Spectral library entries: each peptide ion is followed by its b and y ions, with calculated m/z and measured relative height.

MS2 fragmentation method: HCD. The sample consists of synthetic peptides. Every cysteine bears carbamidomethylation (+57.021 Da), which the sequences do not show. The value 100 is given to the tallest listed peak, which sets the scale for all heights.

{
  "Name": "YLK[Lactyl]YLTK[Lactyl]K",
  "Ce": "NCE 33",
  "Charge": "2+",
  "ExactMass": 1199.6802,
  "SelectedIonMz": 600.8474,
  "peaks": [[924.540, 100, "y6"], [724.424, 94, "y5"], [477.271, 52, "b3"], [448.277, 50, "y3"], [561.361, 46, "y4"], [347.229, 37, "y2"], [147.113, 19, "y1"], [277.155, 19, "b2"], [1037.624, 19, "y7"], [462.774, 17, "y6(2+)"], [519.316, 6, "y7(2+)"], [640.334, 2, "b4"], [377.213, 2, "b5(2+)"], [854.466, 1, "b6"]]
}

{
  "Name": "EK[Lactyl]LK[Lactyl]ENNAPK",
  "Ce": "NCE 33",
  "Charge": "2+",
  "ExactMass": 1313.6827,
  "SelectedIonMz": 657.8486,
  "peaks": [[244.166, 100, "y2"], [147.113, 13, "y1"], [985.531, 6, "y8"], [872.447, 6, "y7"], [672.331, 4, "y6"], [330.166, 3, "b2"], [543.289, 3, "y5"], [443.250, 2, "b3"], [429.246, 1, "y4"], [643.366, 1, "b4"], [315.203, 1, "y3"]]
}

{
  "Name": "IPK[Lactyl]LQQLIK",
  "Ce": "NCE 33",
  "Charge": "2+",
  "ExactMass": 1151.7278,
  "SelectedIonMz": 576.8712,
  "peaks": [[520.329, 100, "y8(2+)"], [147.113, 19, "y1"], [942.598, 19, "y7"], [780.461, 18, "b6"], [742.482, 17, "y6"], [1039.651, 16, "y8"], [211.144, 13, "b2"], [411.260, 12, "b3"], [260.197, 12, "y2"], [893.545, 7, "b7"], [629.398, 6, "y5"], [652.403, 3, "b5"], [373.281, 3, "y3"], [390.734, 3, "b6(2+)"], [501.340, 3, "y4"], [471.803, 2, "y7(2+)"], [524.344, 1, "b4"]]
}

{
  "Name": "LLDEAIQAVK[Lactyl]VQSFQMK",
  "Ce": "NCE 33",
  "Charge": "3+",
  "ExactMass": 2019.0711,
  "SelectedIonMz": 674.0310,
  "peaks": [[867.439, 100, "y7"], [768.371, 75, "y6"], [1067.555, 65, "y8"], [147.113, 63, "y1"], [640.312, 48, "y5"], [227.175, 44, "b2"], [854.462, 38, "b8"], [542.282, 36, "b5"], [553.280, 23, "y4"], [1237.661, 21, "y10"], [406.212, 15, "y3"], [1166.624, 14, "y9"], [655.366, 13, "b6"], [278.153, 13, "y2"]]
}

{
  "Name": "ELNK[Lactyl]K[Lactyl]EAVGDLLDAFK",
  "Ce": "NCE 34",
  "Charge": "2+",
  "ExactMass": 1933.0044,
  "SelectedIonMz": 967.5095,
  "peaks": [[878.462, 100, "y8"], [1177.610, 80, "y11"], [1048.567, 66, "y10"], [480.245, 62, "y4"], [1377.726, 49, "y12"], [365.218, 48, "y3"], [706.413, 41, "y6"], [977.530, 40, "y9"], [557.293, 38, "b4"], [294.181, 38, "y2"], [593.329, 35, "y5"], [147.113, 27, "y1"], [243.134, 23, "b2"], [357.177, 20, "b3"], [757.409, 13, "b5"], [821.440, 11, "y7"], [1577.842, 9, "y13"], [957.489, 6, "b7"], [886.452, 4, "b6"]]
}

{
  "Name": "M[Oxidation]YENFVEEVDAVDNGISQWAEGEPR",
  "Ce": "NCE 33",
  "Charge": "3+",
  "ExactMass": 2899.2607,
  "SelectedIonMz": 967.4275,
  "peaks": [[272.172, 100, "y2"], [458.236, 54, "y4"], [1059.485, 21, "y9"], [175.119, 19, "y1"], [844.395, 12, "y7"], [658.315, 10, "y6"], [1458.661, 9, "y13"], [587.278, 7, "y5"], [929.371, 7, "b7"], [701.260, 5, "b5"], [972.453, 5, "y8"], [1058.414, 4, "b8"], [800.328, 4, "b6"], [1343.634, 4, "y12"], [440.149, 4, "b3"], [311.106, 3, "b2"]]
}

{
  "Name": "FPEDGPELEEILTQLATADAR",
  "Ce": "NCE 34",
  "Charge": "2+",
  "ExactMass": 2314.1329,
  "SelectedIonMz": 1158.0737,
  "peaks": [[246.156, 100, "y2"], [1059.579, 66, "y10"], [946.495, 45, "y9"], [1430.749, 45, "y13"], [1301.706, 40, "y12"], [1172.663, 38, "y11"], [604.305, 27, "y6"], [1543.833, 21, "y14"], [845.448, 18, "y8"], [489.198, 17, "b4"], [717.389, 17, "y7"], [245.128, 17, "b2"], [175.119, 16, "y1"], [533.268, 15, "y5"], [1826.949, 15, "y17"], [1769.928, 12, "y16"], [885.399, 9, "b8"], [361.183, 9, "y3"], [432.220, 8, "y4"], [374.171, 8, "b3"], [546.219, 8, "b5"], [1084.540, 7, "y20(2+)"], [1941.976, 7, "y18"], [1143.484, 7, "b10"], [1672.875, 7, "y15"], [772.315, 5, "b7"]]
}

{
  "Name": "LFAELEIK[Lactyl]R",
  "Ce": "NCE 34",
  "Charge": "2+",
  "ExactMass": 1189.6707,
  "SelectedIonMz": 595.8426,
  "peaks": [[930.525, 100, "y7"], [730.446, 37, "y5"], [859.488, 30, "y6"], [261.160, 27, "b2"], [617.362, 27, "y4"], [175.119, 18, "y1"], [1077.594, 18, "y8"], [488.319, 15, "y3"], [332.197, 7, "b3"], [375.235, 7, "y2"], [461.239, 3, "b4"], [365.727, 1, "y5(2+)"], [430.248, 1, "y6(2+)"]]
}

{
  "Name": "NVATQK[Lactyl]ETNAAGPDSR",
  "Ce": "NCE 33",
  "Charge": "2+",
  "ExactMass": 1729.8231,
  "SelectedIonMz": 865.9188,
  "peaks": [[262.151, 100, "y2"], [214.119, 80, "b2"], [1217.576, 77, "y11"], [1017.460, 72, "y10"], [531.252, 66, "y5"], [888.417, 55, "y9"], [602.289, 47, "y6"], [1446.682, 42, "y13"], [285.156, 39, "b3"], [175.119, 39, "y1"], [673.321, 27, "y12(2+)"], [673.326, 27, "y7"], [1517.719, 26, "y14"], [474.231, 23, "y4"], [1345.634, 22, "y12"], [787.369, 19, "y8"], [386.203, 14, "b4"], [714.378, 14, "b6"]]
}

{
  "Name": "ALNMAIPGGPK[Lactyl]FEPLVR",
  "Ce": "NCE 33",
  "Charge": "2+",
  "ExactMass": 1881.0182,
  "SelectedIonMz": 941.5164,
  "peaks": [[1268.700, 100, "y11"], [484.324, 14, "y4"], [299.171, 14, "b3"], [501.249, 11, "b5"], [430.212, 7, "b4"], [175.119, 7, "y1"], [1381.784, 7, "y12"], [1398.709, 6, "b13"], [634.854, 6, "y11(2+)"], [1171.647, 6, "y10"], [185.128, 5, "b2"], [1057.604, 4, "y8"], [529.306, 3, "y8(2+)"], [1114.625, 3, "y9"], [1452.821, 3, "y13"], [760.435, 3, "y6"], [613.367, 2, "y5"], [614.333, 2, "b6"], [1583.861, 1, "y14"], [586.327, 1, "y10(2+)"], [274.187, 1, "y2"]]
}

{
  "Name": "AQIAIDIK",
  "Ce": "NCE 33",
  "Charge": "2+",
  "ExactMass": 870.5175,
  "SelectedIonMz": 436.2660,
  "peaks": [[200.103, 100, "b2"], [260.197, 93, "y2"], [672.429, 58, "y6"], [559.345, 56, "y5"], [147.113, 49, "y1"], [375.224, 43, "y3"], [488.308, 22, "y4"], [313.187, 9, "b3"], [384.224, 3, "b4"], [800.488, 1, "y7"]]
}

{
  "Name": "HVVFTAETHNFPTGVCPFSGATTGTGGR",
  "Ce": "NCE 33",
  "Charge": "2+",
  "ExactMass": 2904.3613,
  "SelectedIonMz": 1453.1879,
  "peaks": [[237.135, 100, "b2"], [1622.759, 78, "y17"], [1108.538, 64, "y12"], [784.399, 60, "b7"], [336.203, 56, "b3"], [1268.569, 41, "y13"], [777.385, 35, "y9"], [1136.548, 35, "b10"], [447.231, 31, "y5"], [649.326, 30, "y7"]]
}